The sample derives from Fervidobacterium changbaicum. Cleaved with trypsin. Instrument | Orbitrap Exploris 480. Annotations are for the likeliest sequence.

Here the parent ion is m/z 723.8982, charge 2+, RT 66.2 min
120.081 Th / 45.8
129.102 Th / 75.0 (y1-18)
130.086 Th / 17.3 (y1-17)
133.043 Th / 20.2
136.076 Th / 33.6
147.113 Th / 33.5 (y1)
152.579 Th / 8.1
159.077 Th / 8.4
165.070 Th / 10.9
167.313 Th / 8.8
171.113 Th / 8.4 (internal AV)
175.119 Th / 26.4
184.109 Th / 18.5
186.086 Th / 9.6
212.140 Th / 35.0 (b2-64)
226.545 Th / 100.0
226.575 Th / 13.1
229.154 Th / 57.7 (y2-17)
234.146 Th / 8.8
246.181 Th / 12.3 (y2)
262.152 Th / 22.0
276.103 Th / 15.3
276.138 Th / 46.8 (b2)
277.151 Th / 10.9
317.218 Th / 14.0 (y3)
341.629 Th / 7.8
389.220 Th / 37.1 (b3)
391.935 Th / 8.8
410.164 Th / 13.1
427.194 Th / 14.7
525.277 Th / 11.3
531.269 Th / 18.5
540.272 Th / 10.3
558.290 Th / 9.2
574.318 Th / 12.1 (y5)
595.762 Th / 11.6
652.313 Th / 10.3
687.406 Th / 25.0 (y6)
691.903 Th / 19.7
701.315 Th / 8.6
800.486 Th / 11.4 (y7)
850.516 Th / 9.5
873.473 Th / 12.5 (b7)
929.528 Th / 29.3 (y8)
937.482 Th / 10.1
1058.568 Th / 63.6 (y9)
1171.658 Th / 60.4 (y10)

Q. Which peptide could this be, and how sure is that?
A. M[+15.9949]KIEELIQEAVK (0.99)